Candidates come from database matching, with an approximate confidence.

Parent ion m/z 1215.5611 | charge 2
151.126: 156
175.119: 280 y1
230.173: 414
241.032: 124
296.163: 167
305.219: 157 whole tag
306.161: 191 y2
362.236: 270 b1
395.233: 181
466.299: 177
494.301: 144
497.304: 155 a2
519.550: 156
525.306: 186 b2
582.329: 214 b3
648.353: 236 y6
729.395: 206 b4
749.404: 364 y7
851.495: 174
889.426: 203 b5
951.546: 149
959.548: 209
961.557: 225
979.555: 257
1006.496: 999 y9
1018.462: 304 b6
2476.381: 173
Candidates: {"(tmtpro)-GYGFC(cam)EYQDQETALSAMR": 0.99}
Molecular formula: C98[13C]7H157N25[15N]2O35S2; Precursor mass error: +5.1 ppm; Bonds covered: 11 of 17; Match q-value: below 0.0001; Neutral mass: 2429.108 Da

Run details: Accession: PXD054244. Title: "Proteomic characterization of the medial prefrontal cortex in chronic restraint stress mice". Sample source (organism): Mus musculus. Sample conditions: material: medial prefrontal cortex. The enzyme used for digestion was trypsin. Instrument of acquisition: Orbitrap Fusion Lumos.